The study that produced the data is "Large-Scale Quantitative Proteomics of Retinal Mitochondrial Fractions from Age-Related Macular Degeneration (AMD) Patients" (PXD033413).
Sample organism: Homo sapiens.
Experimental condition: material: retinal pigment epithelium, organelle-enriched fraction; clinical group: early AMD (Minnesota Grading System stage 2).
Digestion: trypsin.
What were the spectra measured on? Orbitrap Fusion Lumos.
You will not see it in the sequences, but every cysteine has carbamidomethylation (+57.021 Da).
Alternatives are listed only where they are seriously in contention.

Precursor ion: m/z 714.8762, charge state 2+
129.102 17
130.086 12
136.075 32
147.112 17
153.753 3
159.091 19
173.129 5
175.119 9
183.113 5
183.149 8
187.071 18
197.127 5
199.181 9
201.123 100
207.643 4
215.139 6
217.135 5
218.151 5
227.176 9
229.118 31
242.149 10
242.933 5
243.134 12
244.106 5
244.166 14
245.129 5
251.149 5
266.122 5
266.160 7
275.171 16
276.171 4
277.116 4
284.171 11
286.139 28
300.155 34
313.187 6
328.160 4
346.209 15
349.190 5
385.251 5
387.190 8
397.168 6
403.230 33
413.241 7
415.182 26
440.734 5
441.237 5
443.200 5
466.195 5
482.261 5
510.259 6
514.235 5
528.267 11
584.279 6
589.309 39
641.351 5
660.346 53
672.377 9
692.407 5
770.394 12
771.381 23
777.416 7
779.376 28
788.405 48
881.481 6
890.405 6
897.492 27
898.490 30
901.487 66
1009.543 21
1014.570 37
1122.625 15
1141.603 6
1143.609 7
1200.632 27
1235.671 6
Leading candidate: DLGELLQAWGAGAK
Match confidence: 99%
PTMs: none | Formula: C64H101N17O20 | Theoretical neutral mass: 1427.7409 Da | Precursor mass error: -2.1 ppm | Explained intensity: 68% | Bond coverage: 12 of 13 | Protein: Coiled-coil domain-containing protein 22 (CCDC22, O60826) | Position in protein: 271-284 | Observed mass: 1427.738 Da | Residues the ladder does not order: D1-L2
Interpreted peaks: 129.102 y1-H2O+, 130.086 y1-NH3+, 147.112 y1+, 159.091 imm(W), 187.071 internal GE, 199.181 internal LL-CO, 201.123 a2+, 215.139 internal EL-CO, 218.151 y2+, 227.176 internal LL, 229.118 b2+, 242.149 internal LQ, 243.134 internal EL, 244.106 internal WG, 275.171 y3+, 286.139 b3+, 300.155 internal LGE, 313.187 internal LQA, 346.209 y4+, 387.190 a4+, 397.168 b4-H2O+, 403.230 y5+, 413.241 internal LGEL, 415.182 b4+, 510.259 b5-H2O+, 528.267 b5+, 589.309 y6+, 641.351 b6+, 660.346 y7+, 771.381 y8-NH3+, 788.405 y8+, 901.487 y9+, 1014.570 y10+, 1143.609 y11+, 1200.632 y12+